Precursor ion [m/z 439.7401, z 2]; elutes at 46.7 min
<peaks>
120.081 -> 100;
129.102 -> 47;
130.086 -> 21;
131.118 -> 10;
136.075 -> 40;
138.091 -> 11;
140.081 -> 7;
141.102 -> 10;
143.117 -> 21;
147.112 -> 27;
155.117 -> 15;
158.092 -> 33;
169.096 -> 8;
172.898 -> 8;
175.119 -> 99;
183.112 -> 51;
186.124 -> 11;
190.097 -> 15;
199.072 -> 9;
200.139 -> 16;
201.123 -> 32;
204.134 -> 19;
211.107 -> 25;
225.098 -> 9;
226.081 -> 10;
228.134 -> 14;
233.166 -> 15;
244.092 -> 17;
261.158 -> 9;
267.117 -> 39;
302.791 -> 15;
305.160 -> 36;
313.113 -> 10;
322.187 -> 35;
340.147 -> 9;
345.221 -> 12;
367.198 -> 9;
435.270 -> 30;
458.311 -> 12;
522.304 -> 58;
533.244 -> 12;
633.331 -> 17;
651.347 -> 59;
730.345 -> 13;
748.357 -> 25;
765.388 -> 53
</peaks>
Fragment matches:
175.119 → y1
322.187 → y2
435.270 → y3
522.304 → y4
651.347 → y5
765.388 → y6
228.134 → b2
158.092 → y1-17
305.160 → y2-17
633.331 → y5-18
748.357 → y6-17
211.107 → b2-17
340.147 → b3-17
200.139 → a2
183.112 → internal SL-18
201.123 → internal SL
226.081 → internal NE-18
233.166 → internal LF-28
244.092 → internal NE
261.158 → internal LF
120.081 → imm. F
Putative peptide: LNESLFR
How sure: very strong
Modifications: none
Molecular formula: C39H63N11O12
Calculated monoisotopic mass: 877.4658 Da
Error: -0.1 ppm
Share of listed intensity explained: 64%
Protein match: Membrane protein (PMI3104, B4F0R8)
Stretches of unproven order: none

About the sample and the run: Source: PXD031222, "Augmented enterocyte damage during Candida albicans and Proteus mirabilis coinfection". The study covers Candida albicans and Proteus mirabilis HI4320. Experimental condition: strain: HI4320; medium: KBM cell culture medium; treatment: none (unconditioned medium); time: 5 h. Proteolytic enzyme: trypsin. Instrument of acquisition: Q Exactive HF.